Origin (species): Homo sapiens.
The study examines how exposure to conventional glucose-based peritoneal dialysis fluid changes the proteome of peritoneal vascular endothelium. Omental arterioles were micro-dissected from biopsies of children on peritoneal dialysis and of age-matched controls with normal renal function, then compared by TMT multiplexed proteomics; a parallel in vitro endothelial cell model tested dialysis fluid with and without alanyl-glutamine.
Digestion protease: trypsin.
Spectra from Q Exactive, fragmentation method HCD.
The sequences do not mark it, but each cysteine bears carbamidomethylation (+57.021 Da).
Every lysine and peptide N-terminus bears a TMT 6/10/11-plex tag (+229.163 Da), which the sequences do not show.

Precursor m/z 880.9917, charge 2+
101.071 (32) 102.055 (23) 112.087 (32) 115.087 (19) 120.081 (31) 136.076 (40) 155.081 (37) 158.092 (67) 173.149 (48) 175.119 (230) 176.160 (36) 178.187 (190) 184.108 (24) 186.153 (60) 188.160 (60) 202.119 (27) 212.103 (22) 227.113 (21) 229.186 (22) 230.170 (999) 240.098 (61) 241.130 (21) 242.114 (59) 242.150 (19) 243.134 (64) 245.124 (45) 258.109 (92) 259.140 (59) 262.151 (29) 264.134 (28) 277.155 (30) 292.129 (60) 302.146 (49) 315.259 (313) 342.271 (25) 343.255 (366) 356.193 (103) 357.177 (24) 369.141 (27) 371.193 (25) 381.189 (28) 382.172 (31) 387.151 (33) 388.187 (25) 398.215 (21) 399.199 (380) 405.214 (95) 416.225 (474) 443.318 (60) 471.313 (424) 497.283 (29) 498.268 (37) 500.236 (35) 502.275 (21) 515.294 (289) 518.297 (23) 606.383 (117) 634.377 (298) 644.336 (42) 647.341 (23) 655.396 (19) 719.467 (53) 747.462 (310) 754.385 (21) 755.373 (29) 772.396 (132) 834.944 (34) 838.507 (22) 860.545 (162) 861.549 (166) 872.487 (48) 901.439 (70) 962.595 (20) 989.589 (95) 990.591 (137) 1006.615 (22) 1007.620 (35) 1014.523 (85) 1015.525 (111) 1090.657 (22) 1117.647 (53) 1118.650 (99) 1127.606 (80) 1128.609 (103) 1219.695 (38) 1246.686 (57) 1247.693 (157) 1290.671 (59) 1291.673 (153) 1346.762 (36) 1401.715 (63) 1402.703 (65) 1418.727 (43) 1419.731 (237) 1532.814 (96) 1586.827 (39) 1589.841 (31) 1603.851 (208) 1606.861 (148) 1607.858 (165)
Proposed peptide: IQYLLEQEVPGSR - 99%
Chemical formula: C76[13C]4H130N19[15N]O24; Theoretical neutral mass: 1759.9671 Da; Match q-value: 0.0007; Source protein: EH domain-containing protein 2 (EHD2, Q9NZN4); Species: Homo sapiens; Peptide ends: one end was not made by the enzyme; Residues whose order the peaks leave open: P10-G11
Peak identities: 101.071 = immonium Q | 102.055 = immonium E | 112.087 = immonium R-NH3 | 136.076 = immonium Y | 155.081 = int PG | 158.092 = y1-NH3 | 175.119 = y1 | 230.170 = tag ion | 240.098 = int EQ-H2O | 242.114 = int PGS | 243.134 = int LE | 245.124 = y2-NH3 | 258.109 = int EQ | 262.151 = y2 | 264.134 = int QY-CO | 277.155 = int YL | 292.129 = int QY | 302.146 = y3-NH3 | 315.259 = a1 | 343.255 = b1 | 357.177 = int QEV | 369.141 = int EQE-H2O | 371.193 = int LEQ | 387.151 = int EQE | 398.215 = y4-H2O | 399.199 = y4-NH3 | 405.214 = int QYL | 416.225 = y4 | 443.318 = a2 | 471.313 = b2 | 497.283 = y5-H2O | 498.268 = y5-NH3 | 500.236 = int LEQE | 515.294 = y5 | 518.297 = int QYLL | 606.383 = a3 | 634.377 = b3 | 644.336 = y6 | 719.467 = a4 | 747.462 = b4 | 754.385 = y7-H2O | 755.373 = y7-NH3 | 772.396 = y7 | 860.545 = b5 | 861.549 = b5 isotope | 901.439 = y8 | 989.589 = b6 | 1014.523 = y9 | 1117.647 = b7 | 1127.606 = y10 | 1128.609 = y10 isotope | 1246.686 = b8 | 1290.671 = y11 | 1401.715 = y12-NH3 | 1418.727 = y12